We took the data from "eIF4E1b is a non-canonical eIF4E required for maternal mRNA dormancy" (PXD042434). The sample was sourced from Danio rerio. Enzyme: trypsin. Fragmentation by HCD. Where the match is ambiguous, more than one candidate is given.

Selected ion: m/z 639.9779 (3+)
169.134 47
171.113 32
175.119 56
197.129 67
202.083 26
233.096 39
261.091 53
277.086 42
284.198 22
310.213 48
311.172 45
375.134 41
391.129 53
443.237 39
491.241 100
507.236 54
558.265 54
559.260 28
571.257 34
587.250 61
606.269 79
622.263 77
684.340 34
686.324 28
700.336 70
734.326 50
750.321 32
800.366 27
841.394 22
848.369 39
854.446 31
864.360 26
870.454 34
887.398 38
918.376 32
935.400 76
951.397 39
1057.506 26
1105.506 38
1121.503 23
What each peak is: 175.119 is y1, 491.241 is y4, 606.269 is y5, 734.326 is y6, 848.369 is y7, 935.400 is y8, 1105.506 is y10, 277.086 is b2, 391.129 is b3, 587.250 is b5, 700.336 is b6, 918.376 is y8-NH3, 559.260 is a5, 169.134 is internal-PV-CO, 171.113 is internal-LG, 197.129 is internal-PV, 202.083 is internal-SN, 284.198 is internal-ILG, 310.213 is internal-PVI, 311.172 is internal-NPV
Best candidate: M[Oxidation]ENPVILGLSNQN[Deamidated]GQMR
How sure: moderate, 80%
Other contenders: MENPVILGLSNQN[Deamidated]GQM[Oxidation]R (very weak, 10%); MENP[Oxidation]VILGLSNQN[Deamidated]GQMR (very weak, 5%)
The doubt is over which residue is modified.
Precursor neutral mass: 1916.912 Da